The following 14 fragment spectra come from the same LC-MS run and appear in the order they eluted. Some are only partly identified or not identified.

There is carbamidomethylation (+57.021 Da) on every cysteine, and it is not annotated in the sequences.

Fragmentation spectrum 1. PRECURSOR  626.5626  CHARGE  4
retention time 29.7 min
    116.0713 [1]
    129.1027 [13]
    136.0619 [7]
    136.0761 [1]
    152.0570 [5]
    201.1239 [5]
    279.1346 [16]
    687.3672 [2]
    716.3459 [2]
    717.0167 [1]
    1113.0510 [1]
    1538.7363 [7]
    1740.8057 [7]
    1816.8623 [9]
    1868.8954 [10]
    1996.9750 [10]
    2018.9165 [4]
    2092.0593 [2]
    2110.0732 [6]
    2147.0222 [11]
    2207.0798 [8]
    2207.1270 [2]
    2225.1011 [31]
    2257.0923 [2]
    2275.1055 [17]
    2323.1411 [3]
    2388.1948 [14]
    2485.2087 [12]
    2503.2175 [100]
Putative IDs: {"DLKKSDGTRTCARLYEKSDPY": 0.90}
Precursor error: +1.6 ppm | Explained intensity: 75% | Residues the ladder does not order: S5-D6, G7-S18, P20-Y21
Ions assigned: 279.1346 y2, 1816.8623 y15, 2018.9165 y17, 2147.0222 y18, 716.3459 y18 3+, 2275.1055 y19, 2388.1948 y20, 687.3672 b6, 2110.0732 b18, 2225.1011 b19, 1113.0510 b19 2+, 2257.0923 y19-H2O, 2092.0593 b18-H2O, 2207.0798 b19-H2O, 201.1239 a2, 2503.2175 parent, 136.0761 imm Y

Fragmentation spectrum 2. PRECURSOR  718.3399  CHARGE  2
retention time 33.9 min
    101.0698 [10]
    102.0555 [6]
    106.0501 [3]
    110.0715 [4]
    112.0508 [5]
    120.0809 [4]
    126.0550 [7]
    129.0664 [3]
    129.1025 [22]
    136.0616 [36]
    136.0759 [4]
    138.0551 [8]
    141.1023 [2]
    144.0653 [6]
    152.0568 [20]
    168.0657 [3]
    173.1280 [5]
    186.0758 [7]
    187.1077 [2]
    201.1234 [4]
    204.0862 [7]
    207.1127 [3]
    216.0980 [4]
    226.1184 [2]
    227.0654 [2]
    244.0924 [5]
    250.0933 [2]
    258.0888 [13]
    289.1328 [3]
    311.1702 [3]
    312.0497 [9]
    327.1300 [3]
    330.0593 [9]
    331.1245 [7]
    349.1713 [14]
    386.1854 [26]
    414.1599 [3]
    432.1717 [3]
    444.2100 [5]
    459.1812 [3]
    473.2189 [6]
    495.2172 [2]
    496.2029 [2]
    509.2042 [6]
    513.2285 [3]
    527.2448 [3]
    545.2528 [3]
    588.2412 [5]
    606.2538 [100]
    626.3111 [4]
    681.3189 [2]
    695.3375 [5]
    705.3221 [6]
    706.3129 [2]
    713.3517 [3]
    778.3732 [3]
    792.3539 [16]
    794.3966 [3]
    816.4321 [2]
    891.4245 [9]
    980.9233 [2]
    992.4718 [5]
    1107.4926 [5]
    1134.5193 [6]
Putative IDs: {"LSQDTVSVPCKSD": 0.99}
Precursor error: -0.6 ppm | Explained intensity: 50% | Residues the ladder does not order: L1-S2, K11-D13
Ions assigned: 349.1713 y3, 509.2042 y4, 606.2538 y5, 705.3221 y6, 792.3539 y7, 891.4245 y8, 992.4718 y9, 1107.4926 y10, 201.1234 b2, 444.2100 b4, 545.2528 b5, 588.2412 y5-H2O, 311.1702 b3-H2O, 527.2448 b5-H2O, 626.3111 b6-H2O, 713.3517 b7-H2O, 173.1280 a2, 331.1245 internal SQD, 386.1854 internal PCK, 432.1717 internal SQDT, 473.2189 internal PCKS, 101.0698 imm Q

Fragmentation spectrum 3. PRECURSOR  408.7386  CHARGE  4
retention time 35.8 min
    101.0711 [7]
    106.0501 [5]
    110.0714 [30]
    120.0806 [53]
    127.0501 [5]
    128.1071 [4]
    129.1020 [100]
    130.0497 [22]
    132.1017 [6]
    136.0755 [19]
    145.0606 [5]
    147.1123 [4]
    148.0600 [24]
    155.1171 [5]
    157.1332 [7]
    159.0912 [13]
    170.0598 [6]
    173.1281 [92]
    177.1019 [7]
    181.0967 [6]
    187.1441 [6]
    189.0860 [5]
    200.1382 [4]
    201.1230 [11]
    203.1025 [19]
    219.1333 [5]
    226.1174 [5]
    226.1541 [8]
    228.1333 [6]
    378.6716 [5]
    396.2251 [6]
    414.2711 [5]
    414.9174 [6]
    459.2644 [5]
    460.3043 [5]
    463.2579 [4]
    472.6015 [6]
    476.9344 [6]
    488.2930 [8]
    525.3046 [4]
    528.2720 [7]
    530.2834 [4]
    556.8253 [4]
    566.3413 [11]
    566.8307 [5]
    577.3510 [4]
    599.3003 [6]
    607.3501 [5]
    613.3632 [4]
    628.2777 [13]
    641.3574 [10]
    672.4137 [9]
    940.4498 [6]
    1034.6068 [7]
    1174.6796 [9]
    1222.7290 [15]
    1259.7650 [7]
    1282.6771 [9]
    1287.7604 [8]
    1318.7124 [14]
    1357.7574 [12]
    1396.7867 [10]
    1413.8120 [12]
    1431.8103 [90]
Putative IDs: {"SLGDKINLSQKKTSL": 0.75, "KEKMKLKEPGMLSL": 0.05}
Ions assigned (first sequence): 132.1017 y1, 219.1333 y2, 566.3413 y10 2+, 1259.7650 y11, 1431.8103 y13, 201.1230 b2, 1413.8120 b13, 1357.7574 y12-NH3, 1396.7867 b13-NH3, 173.1281 a2, 101.0711 imm Q

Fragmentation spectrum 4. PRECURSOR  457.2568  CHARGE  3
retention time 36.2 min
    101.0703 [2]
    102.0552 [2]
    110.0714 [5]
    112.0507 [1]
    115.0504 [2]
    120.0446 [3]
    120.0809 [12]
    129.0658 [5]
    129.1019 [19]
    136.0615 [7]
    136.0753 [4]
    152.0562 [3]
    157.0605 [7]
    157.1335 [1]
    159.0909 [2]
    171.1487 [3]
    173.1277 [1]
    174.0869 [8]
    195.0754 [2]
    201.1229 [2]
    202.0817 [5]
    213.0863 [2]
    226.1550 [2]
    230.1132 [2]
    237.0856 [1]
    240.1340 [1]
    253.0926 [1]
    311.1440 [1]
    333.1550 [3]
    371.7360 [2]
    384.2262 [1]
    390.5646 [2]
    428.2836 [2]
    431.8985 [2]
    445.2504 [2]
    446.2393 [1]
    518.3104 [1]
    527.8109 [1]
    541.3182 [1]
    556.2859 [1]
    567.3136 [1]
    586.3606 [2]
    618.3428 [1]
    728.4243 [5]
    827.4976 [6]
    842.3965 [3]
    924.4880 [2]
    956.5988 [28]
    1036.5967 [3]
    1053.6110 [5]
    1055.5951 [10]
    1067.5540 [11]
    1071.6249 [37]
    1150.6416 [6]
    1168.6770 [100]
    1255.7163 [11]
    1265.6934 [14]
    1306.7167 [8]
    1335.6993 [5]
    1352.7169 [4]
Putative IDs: {"NSPDTLRQGRLL": 0.99}
Precursor error: +0.9 ppm | Explained intensity: 52% | Residues the ladder does not order: Q8-L12
Ions assigned: 586.3606 y5, 371.7360 y6 2+, 428.2836 y7 2+, 956.5988 y8, 1071.6249 y9, 1168.6770 y10, 1255.7163 y11, 202.0817 b2, 1053.6110 y9-H2O, 174.0869 a2, 213.0863 internal PD, 101.0703 imm Q

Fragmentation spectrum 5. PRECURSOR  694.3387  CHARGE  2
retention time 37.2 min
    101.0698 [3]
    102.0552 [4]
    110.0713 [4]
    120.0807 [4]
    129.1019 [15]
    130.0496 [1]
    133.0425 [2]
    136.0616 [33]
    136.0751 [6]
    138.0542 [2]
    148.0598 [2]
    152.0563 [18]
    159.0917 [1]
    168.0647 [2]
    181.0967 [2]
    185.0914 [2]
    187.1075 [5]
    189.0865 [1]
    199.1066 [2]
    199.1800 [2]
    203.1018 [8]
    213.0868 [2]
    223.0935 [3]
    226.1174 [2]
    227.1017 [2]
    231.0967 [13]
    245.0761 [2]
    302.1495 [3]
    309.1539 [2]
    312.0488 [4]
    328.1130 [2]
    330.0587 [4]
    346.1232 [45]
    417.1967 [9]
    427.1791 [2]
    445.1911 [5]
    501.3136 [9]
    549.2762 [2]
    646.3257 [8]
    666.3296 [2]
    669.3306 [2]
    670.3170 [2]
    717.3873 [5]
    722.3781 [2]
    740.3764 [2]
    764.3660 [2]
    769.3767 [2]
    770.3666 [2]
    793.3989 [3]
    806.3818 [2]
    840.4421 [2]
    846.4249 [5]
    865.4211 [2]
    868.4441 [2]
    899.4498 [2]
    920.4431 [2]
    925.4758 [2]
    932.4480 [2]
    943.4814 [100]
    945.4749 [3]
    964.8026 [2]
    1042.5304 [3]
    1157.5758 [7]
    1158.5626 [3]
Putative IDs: {"TEDVPETDARVVG": 0.99}
Precursor error: +0.1 ppm | Explained intensity: 57% | Residues the ladder does not order: T1-E2, T7-D8, A9-G13
Ions assigned: 501.3136 y5, 717.3873 y7, 846.4249 y8, 943.4814 y9, 1157.5758 y11, 231.0967 b2, 346.1232 b3, 445.1911 b4, 925.4758 y9-H2O, 213.0868 b2-H2O, 328.1130 b3-H2O, 427.1791 b4-H2O, 203.1018 a2, 417.1967 a4, 199.1066 internal PE-CO, 227.1017 internal PE, 245.0761 internal ED, 670.3170 internal PETDAR, 102.0552 imm E

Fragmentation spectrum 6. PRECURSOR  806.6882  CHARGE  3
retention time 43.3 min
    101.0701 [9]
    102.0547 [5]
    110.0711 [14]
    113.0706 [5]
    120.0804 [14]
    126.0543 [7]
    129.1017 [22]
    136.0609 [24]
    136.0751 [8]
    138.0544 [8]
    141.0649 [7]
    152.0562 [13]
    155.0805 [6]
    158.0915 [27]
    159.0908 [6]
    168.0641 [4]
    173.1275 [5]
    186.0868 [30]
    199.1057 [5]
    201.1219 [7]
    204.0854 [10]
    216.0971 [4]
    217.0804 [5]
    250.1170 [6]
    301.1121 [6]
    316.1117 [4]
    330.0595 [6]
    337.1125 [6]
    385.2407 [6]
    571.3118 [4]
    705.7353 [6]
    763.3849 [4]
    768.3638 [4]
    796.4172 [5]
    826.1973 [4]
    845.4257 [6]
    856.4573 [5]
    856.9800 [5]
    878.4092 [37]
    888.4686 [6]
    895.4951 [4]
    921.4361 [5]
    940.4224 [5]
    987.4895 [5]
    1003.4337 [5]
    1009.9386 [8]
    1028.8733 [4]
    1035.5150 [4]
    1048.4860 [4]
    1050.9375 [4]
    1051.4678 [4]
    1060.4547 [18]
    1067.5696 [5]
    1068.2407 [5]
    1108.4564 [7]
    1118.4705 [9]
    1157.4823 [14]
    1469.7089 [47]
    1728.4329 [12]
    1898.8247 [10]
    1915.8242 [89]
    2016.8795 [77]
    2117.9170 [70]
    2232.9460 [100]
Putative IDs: {"NADTTCGNDWVCEHRWRQI": 0.90}
Precursor error: +1.6 ppm | Explained intensity: 61% | Residues the ladder does not order: N1-A2, G7-D9, W10-E13, H14-I19
Ions assigned: 895.4951 y6, 1469.7089 y10, 878.4092 y13 2+, 1915.8242 y14, 2016.8795 y15, 2117.9170 y16, 2232.9460 y17, 186.0868 b2, 301.1121 b3, 1898.8247 y14-NH3, 1108.4564 y17-NH3 2+, 158.0915 a2, 217.0804 internal DT, 101.0701 imm Q, 102.0547 imm E, 110.0711 imm H, 159.0908 imm W

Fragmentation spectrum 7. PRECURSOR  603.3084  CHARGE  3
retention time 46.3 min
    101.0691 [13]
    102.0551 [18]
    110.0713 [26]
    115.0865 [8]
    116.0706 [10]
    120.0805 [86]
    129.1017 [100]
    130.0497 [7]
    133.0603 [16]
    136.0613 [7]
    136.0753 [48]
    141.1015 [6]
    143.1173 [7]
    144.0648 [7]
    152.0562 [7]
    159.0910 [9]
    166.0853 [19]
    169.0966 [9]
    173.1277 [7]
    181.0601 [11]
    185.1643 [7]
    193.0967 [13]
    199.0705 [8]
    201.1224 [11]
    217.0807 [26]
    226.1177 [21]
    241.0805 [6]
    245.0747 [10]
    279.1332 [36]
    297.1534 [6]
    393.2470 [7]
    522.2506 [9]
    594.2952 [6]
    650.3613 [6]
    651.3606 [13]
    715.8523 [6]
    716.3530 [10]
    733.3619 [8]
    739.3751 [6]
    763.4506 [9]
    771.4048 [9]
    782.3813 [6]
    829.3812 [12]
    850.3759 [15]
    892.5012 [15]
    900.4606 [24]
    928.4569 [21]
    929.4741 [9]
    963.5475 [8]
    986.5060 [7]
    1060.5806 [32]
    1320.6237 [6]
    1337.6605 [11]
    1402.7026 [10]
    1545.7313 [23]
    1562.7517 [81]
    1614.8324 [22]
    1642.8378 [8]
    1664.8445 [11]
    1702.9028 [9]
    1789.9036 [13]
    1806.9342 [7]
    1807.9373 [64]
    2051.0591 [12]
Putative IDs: {"[+42.0106]-TDSKYFTTTKKGEIF": 0.45, "TDSKYFTTTKK[+42.0106]GEIF": 0.10, "TDSKYFTTTK[+42.0106]KGEIF": 0.05}
Ions assigned (first sequence): 166.0853 y1, 1664.8445 y14, 144.0648 b1, 1642.8378 b14, 241.0805 b2-H2O, 116.0706 a1, 1614.8324 a14, 102.0551 imm E, 120.0805 imm F, 136.0753 imm Y

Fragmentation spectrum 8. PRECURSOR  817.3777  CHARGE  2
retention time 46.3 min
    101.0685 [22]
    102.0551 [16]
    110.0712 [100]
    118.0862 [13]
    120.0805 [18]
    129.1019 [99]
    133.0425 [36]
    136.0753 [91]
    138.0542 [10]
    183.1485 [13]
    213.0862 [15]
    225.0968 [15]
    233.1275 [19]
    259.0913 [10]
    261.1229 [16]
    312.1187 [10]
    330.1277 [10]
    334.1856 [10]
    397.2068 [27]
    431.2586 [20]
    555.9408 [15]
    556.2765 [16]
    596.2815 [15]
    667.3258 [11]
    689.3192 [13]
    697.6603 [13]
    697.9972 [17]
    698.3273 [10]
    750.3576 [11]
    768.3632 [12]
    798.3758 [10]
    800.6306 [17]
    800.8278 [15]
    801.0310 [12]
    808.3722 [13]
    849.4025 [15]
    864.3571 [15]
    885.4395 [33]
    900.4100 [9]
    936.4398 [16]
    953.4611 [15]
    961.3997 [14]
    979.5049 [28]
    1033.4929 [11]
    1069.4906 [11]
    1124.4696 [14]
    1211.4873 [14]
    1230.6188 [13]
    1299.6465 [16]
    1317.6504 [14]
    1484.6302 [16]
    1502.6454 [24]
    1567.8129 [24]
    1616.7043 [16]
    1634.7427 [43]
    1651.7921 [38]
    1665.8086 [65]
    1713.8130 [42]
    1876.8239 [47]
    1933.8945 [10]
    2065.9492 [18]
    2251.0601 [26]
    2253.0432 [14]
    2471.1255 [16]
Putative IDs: {"HSQGTFTSDYSKYL": 0.90}
Precursor error: -0.7 ppm | Explained intensity: 22% | Residues the ladder does not order: H1-S2, Q3-D9, Y10-S11, K12-Y13
Ions assigned: 225.0968 b2, 961.3997 b9, 1211.4873 b11, 1502.6454 b13, 1484.6302 b13-H2O, 808.3722 parent-H2O 2+, 110.0712 imm H, 120.0805 imm F, 136.0753 imm Y

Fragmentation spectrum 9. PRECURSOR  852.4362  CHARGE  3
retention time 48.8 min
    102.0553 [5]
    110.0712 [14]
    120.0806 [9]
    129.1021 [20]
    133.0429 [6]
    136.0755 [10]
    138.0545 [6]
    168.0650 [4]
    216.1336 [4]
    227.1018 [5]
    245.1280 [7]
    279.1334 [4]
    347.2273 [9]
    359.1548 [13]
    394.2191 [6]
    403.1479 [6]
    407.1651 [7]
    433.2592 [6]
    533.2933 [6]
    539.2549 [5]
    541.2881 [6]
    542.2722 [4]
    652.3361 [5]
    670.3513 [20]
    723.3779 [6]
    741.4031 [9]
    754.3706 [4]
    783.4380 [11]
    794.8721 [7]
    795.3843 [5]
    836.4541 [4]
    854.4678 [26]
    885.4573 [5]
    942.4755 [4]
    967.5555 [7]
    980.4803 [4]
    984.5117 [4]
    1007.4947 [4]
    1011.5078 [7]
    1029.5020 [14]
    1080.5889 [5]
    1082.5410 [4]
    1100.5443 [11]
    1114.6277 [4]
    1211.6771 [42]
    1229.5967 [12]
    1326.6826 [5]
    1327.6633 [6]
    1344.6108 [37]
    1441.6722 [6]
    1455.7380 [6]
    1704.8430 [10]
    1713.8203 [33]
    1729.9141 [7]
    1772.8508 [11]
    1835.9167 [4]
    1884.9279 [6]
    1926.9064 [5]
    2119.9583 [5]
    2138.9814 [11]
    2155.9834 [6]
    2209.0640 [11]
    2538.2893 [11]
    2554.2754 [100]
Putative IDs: {"GKAHFSISNSAEDPFIAIHADSKL": 0.98}
Precursor error: +2.0 ppm | Explained intensity: 51% | Residues the ladder does not order: G1-H4, S6-I7, S8-N9, A20-D21, S22-L24
Ions assigned: 347.2273 y3, 533.2933 y5, 670.3513 y6, 783.4380 y7, 854.4678 y8, 967.5555 y9, 1114.6277 y10, 1211.6771 y11, 1326.6826 y12, 1455.7380 y13, 394.2191 b4, 541.2881 b5, 741.4031 b7, 942.4755 b9, 1029.5020 b10, 1100.5443 b11, 1229.5967 b12, 1344.6108 b13, 1441.6722 b14, 794.8721 b15 2+, 1772.8508 b17, 2209.0640 b21, 652.3361 y6-H2O, 836.4541 y8-H2O, 120.0806 b3-H2O 2+, 1011.5078 b10-H2O, 1082.5410 b11-H2O, 542.2722 b11-NH3 2+, 216.1336 internal SK, 245.1280 internal PF, 403.1479 internal SAED, 102.0553 imm E, 110.0712 imm H

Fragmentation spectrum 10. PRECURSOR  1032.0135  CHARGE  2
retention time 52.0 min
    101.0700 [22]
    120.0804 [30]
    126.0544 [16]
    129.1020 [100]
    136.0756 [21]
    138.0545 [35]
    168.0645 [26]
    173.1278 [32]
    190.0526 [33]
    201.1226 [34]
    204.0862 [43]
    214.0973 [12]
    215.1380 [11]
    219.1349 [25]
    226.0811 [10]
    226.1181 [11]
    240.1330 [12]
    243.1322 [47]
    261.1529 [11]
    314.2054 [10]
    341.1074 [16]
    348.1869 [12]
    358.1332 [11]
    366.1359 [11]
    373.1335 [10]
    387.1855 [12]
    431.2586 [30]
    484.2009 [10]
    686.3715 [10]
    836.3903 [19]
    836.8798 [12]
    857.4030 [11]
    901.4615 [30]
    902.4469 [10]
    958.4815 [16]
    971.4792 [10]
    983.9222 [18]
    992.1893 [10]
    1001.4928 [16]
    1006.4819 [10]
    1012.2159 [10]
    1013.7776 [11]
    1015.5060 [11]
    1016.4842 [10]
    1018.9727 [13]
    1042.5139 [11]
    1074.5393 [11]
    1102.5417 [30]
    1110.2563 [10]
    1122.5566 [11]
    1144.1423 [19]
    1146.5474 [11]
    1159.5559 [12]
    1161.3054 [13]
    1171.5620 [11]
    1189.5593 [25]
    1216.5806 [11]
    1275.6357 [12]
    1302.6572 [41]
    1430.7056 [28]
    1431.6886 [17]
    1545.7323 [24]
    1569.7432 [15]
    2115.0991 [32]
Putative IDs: {"TVLTDRSQGGSSLQDGSLEL": 0.99}
Precursor error: -2.6 ppm | Explained intensity: 36% | Residues the ladder does not order: T1-V2, T4-R6, S7-Q8, G16-L20
Ions assigned: 201.1226 b2, 314.2054 b3, 686.3715 b6, 901.4615 b8, 958.4815 b9, 1015.5060 b10, 1102.5417 b11, 1189.5593 b12, 1302.6572 b13, 1430.7056 b14, 1545.7323 b15, 243.1322 y2-H2O, 857.4030 y8-NH3, 1171.5620 b12-H2O, 836.3903 b17-H2O 2+, 836.8798 b17-NH3 2+, 173.1278 a2, 1074.5393 a11, 387.1855 internal GSLE, 101.0700 imm Q

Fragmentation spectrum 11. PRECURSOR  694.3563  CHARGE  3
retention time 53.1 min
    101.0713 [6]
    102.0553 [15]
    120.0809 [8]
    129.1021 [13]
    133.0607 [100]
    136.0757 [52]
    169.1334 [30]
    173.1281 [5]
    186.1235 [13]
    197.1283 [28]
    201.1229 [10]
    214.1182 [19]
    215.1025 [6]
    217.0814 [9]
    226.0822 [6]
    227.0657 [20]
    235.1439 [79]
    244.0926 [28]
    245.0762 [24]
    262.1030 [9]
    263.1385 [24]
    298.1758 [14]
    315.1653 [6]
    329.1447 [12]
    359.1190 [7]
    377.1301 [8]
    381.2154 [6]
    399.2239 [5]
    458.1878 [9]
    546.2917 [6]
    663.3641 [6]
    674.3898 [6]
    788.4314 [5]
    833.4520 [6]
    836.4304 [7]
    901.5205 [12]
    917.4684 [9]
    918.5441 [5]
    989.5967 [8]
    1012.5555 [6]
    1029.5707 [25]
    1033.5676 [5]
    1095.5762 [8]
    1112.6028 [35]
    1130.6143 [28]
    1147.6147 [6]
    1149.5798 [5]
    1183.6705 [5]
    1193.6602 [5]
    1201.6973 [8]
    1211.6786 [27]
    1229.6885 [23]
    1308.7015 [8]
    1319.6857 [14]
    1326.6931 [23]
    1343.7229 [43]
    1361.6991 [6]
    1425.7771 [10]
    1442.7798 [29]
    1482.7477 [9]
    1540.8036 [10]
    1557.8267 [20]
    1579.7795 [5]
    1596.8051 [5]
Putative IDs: {"YVPVTTFKNLQTVNVDEN": 0.60}
Ions assigned: 133.0607 y1, 262.1030 y2, 377.1301 y3, 263.1385 b2, 244.0926 y2-H2O, 245.0762 y2-NH3, 359.1190 y3-H2O, 458.1878 y4-H2O, 235.1439 a2, 298.1758 internal PVT, 315.1653 internal TVN, 329.1447 internal NVD, 399.2239 internal PVTT, 546.2917 internal PVTTF, 674.3898 internal PVTTFK, 101.0713 imm Q, 102.0553 imm E, 120.0809 imm F, 136.0757 imm Y

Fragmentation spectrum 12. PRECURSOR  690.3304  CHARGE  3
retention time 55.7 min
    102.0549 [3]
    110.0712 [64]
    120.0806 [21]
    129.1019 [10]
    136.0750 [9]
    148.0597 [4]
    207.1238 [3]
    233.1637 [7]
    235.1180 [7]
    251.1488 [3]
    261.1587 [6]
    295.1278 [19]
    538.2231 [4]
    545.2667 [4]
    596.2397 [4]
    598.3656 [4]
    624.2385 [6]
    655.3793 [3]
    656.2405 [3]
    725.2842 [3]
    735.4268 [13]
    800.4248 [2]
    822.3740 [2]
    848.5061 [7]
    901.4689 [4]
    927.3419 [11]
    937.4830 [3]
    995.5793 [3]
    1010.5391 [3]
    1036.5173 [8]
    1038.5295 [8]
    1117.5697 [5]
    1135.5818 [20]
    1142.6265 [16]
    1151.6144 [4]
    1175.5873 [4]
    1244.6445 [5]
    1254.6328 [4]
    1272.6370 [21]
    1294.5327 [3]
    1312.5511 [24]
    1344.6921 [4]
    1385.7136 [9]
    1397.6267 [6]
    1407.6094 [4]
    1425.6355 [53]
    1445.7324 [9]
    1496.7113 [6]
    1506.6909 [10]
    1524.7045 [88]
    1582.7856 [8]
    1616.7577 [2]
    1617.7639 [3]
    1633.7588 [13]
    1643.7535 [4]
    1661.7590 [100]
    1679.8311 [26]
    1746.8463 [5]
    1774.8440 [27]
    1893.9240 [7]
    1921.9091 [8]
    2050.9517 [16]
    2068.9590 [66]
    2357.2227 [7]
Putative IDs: {"[-17.0265]-QYDPHTSDGRTAIVHLFE": 0.99}
Precursor error: +2.1 ppm | Explained intensity: 79% | Residues the ladder does not order: Q1-D3, S7-D8, G9-A12
Ions assigned: 148.0597 y1, 295.1278 y2, 545.2667 y4, 1142.6265 y10, 1344.6921 y12, 1445.7324 y13, 1582.7856 y14, 1679.8311 y15, 624.2385 b5, 725.2842 b6, 927.3419 b8, 1312.5511 b12, 1425.6355 b13, 1524.7045 b14, 1661.7590 b15, 1774.8440 b16, 1921.9091 b17, 1294.5327 b12-H2O, 1407.6094 b13-H2O, 1506.6909 b14-H2O, 1643.7535 b15-H2O, 822.3740 b15-H2O 2+, 596.2397 a5, 1496.7113 a14, 1633.7588 a15, 1746.8463 a16, 1893.9240 a17, 2068.9590 parent, 207.1238 internal PH-CO, 233.1637 internal LF-CO, 235.1180 internal PH, 251.1488 internal HL, 261.1587 internal LF, 538.2231 internal PHTSD, 102.0549 imm E, 110.0712 imm H, 120.0806 imm F, 136.0750 imm Y

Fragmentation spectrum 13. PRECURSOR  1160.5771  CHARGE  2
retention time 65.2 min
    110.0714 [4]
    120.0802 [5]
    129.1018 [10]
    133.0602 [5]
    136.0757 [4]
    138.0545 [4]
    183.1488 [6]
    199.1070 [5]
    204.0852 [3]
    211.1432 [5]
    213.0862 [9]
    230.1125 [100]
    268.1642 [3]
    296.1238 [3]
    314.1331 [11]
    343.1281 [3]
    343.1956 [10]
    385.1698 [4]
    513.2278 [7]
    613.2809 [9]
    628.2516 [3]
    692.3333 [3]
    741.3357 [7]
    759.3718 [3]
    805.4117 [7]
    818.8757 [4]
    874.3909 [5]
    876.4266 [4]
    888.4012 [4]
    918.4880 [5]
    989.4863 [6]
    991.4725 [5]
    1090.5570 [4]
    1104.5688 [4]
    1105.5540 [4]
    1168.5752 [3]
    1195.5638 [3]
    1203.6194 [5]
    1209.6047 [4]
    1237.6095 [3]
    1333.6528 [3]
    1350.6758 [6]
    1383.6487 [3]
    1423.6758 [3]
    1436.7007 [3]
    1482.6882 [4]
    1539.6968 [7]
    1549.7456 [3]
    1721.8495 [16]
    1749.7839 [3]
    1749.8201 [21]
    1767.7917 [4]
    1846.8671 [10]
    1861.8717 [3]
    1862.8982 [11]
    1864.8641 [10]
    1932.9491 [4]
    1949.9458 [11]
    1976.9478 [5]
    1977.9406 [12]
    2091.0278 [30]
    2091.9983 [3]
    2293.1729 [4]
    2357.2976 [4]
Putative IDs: {"LDPTDAQFVDAIHTDAGPIIPN": 0.98}
Precursor error: +0.6 ppm | Explained intensity: 66% | Residues the ladder does not order: L1-D2, P3-A6, D10-H13, T14-G17
Ions assigned: 133.0602 y1, 230.1125 y2, 343.1956 y3, 1333.6528 y13, 2091.9983 y20, 613.2809 b6, 741.3357 b7, 888.4012 b8, 1423.6758 b13, 1767.7917 b17, 1864.8641 b18, 1977.9406 b19, 989.4863 b19 2+, 2091.0278 b20, 213.0862 y2-NH3, 1976.9478 y19-H2O, 1749.8201 b17-H2O, 1846.8671 b18-H2O, 1949.9458 a19, 183.1488 internal PI-CO, 199.1070 internal PT, 211.1432 internal PI, 268.1642 internal GPI, 296.1238 internal DPT-H2O, 314.1331 internal DPT, 385.1698 internal PTDA, 513.2278 internal PTDAQ, 110.0714 imm H, 120.0802 imm F

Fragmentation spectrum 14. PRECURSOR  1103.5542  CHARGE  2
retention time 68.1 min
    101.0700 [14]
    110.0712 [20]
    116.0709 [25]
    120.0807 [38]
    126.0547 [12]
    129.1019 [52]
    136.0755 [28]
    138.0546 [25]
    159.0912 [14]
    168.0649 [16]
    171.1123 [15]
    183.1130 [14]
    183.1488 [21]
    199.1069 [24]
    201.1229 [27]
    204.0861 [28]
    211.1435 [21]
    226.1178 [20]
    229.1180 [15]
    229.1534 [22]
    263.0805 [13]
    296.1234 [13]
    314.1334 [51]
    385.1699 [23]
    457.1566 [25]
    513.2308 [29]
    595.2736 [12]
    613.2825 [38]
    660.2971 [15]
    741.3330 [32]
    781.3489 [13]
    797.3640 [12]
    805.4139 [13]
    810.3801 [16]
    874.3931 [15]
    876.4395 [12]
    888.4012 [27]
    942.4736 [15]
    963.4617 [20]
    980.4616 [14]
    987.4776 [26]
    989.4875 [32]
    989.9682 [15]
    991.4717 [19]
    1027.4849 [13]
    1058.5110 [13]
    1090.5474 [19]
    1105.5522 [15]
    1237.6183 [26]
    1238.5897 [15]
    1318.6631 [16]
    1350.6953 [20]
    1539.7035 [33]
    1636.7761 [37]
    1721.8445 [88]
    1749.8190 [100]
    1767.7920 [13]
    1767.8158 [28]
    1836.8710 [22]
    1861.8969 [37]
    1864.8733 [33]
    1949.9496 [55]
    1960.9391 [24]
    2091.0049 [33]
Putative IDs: {"LDPTDAQFVDAIHTDAGPIIP": 0.90}
Precursor error: -0.7 ppm | Explained intensity: 47% | Residues the ladder does not order: L1-D2, P3-A6, D10-G17
Ions assigned: 116.0709 y1, 229.1534 y2, 229.1180 b2, 613.2825 b6, 741.3330 b7, 888.4012 b8, 987.4776 b9, 1767.8158 b17, 1864.8733 b18, 989.4875 b19 2+, 2091.0049 b20, 211.1435 y2-H2O, 595.2736 b6-H2O, 1749.8190 b17-H2O, 1960.9391 b19-NH3, 980.4616 b19-H2O 2+, 201.1229 a2, 1836.8710 a18, 226.1178 internal AGP, 296.1234 internal DPT-H2O, 314.1334 internal DPT, 385.1699 internal PTDA, 513.2308 internal PTDAQ, 660.2971 internal PTDAQF, 101.0700 imm Q, 110.0712 imm H, 120.0807 imm F

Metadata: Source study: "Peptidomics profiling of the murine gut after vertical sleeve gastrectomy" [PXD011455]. Sampled organism(s): Mus musculus. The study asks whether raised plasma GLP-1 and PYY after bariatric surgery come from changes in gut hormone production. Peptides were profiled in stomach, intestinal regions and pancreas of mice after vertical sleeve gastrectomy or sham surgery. Recorded for this sample: extract: 80% acetonitrile supernatant, HLB solid phase extraction, reduced and alkylated peptides. No enzymatic digestion preceded the measurement of these peptides. Acquired on Q Exactive.